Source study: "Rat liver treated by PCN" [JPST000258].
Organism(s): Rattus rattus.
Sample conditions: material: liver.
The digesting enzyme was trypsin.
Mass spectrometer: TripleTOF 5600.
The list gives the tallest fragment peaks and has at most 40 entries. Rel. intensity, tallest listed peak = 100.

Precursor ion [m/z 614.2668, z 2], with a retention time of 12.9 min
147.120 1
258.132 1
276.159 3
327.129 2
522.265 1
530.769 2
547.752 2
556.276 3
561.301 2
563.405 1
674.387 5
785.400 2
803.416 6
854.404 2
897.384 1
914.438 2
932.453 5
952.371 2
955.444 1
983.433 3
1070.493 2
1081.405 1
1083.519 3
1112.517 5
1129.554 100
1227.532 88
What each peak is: y2 = 276.159; y4 = 561.301; y5 = 674.387; y6 = 803.416; y7 = 932.453; y8++ = 530.769; b7 = 952.371; b8 = 1081.405; y6-H2O = 785.400; b3-H3PO4 = 327.129; b7-H3PO4 = 854.404; b8-H3PO4 = 983.433
Ranking: {"S[Phospho]QEELREEK": "90%"}
Mods: phosphorylation on S1
Chemical formula: C46H79N14O23P
Monoisotopic mass: 1226.5180 Da
Precursor error: +0.8 ppm
Bond coverage: 7 of 8
Measured neutral mass: 1226.519 Da